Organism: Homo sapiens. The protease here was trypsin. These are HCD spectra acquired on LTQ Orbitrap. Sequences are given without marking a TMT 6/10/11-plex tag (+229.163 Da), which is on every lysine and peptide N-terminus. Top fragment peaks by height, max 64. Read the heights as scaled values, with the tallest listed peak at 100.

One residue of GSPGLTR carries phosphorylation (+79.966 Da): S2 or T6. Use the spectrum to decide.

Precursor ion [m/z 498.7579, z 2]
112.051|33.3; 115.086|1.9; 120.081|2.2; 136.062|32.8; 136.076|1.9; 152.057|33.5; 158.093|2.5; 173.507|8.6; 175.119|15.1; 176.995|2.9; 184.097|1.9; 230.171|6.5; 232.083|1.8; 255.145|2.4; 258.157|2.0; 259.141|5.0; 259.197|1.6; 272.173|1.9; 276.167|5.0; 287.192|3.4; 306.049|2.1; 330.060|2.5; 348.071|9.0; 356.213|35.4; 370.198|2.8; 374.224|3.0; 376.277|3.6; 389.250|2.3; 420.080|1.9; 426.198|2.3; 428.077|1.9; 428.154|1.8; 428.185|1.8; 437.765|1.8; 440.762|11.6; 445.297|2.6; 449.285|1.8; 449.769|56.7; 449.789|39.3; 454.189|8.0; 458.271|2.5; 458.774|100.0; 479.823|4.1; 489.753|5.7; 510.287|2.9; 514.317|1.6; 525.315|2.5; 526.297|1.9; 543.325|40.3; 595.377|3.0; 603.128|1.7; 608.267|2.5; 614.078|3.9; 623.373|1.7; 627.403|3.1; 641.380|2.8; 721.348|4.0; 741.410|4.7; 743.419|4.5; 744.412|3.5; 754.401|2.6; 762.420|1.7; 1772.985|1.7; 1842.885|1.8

The site turns out to be S2: GS(ph)PGLTR. S2, not T6, is consistent with y2 at 276.167, b2 at 454.189 and y5 at 543.325.

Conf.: firm, 99%
Fragment matches: precursor-H3PO4^2 = 449.769 | y5 = 543.325 | b2-H3PO4 = 356.213 | y1 = 175.119 | b2 = 454.189 | cleaved tag = 230.171 | precursor-H2O^2 = 489.753 | y2 = 276.167 | y2-NH3 = 259.141 | b5 = 721.348 | b1 = 287.192 | b4-H3PO4 = 510.287 | y5-H2O = 525.315 | y1-NH3 = 158.093 | b4 = 608.267 | y3 = 389.250 | a2 = 426.198 | y2-H2O = 258.157 | y5-NH3 = 526.297 | b5-H3PO4 = 623.373 | a1 = 259.197